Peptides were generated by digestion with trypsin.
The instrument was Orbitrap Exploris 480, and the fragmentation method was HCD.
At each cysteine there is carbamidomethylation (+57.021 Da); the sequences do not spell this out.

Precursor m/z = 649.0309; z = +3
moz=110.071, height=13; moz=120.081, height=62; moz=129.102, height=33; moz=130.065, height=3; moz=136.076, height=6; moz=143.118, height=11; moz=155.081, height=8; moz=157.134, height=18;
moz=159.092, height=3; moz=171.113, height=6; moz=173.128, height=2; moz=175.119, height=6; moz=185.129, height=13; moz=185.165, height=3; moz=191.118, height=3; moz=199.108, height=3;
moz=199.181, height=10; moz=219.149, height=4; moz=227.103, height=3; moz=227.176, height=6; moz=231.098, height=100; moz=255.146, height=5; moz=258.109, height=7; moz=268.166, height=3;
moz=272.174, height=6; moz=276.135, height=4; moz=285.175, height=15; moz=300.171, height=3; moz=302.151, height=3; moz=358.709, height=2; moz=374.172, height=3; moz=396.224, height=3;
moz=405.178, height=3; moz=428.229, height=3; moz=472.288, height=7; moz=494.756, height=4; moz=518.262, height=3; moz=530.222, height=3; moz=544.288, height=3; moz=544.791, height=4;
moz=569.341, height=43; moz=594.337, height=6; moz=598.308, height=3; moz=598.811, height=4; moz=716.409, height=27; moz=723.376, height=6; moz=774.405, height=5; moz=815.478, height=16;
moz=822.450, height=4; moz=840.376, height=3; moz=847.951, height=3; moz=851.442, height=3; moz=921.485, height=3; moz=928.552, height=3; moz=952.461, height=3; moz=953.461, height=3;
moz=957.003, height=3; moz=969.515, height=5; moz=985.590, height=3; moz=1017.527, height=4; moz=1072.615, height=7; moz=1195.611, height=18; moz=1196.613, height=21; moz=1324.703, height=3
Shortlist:
  LLEN(deam)GVFVSGIVFPTVPR - probable, 95%
Formula: C92H145N21O25 | Calculated monoisotopic mass: 1944.0720 Da | Mass error: -0.6 ppm | Observed mass: 1944.071 Da | Residues whose order the peaks leave open: E3-F7, T15-V16
Fragment matches:
y1: 175.119
y2: 272.174
y4: 472.288
y5: 569.341
y5^2: 285.175
y6: 716.409
y6^2: 358.709
y7: 815.478
y9: 985.590
y10: 1072.615
b2: 227.176
b7: 774.405
b10: 1017.527
y2-NH3: 255.146
y16-NH3^2: 851.442
a2: 199.181
imm F: 120.081